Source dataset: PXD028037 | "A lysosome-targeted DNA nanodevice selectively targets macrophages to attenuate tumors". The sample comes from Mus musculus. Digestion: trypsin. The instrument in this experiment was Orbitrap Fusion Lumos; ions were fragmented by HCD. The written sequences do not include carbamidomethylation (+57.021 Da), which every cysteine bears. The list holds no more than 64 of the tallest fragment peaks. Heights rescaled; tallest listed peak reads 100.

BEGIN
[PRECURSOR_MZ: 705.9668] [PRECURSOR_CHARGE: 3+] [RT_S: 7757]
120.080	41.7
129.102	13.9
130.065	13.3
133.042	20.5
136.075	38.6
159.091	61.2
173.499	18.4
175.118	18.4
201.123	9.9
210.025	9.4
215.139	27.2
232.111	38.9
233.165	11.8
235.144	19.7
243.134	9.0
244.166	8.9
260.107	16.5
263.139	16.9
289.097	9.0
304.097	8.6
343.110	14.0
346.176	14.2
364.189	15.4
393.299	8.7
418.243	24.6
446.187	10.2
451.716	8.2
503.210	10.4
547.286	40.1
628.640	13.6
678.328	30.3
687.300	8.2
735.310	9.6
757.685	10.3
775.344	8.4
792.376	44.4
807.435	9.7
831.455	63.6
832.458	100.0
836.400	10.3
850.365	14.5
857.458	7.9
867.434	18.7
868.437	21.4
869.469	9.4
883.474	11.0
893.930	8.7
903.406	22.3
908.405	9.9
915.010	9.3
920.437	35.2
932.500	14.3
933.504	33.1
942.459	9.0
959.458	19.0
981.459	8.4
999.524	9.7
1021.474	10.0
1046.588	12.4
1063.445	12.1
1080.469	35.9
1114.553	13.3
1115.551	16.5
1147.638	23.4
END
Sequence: CVWGPSYWCQNMETAAR (almost certain)
PTMs: only the fixed ones
Mass error: +1.2 ppm
Intensity explained: 40%
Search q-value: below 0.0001
Species: Mus musculus
Observed mass: 2114.879 Da
Fragment matches:
159.091,imm. W
792.376,y7
547.286,y5
232.111,a2
136.075,imm. Y
1080.469,y9
920.437,y8
678.328,y6
418.243,y4
903.406,y8-NH3
133.042,a1
175.118,y1
260.107,b2
850.365,b7
1063.445,y9-NH3
503.210,b4
446.187,b3
775.344,y7-NH3
687.300,b6
451.716,y8-H2O 2+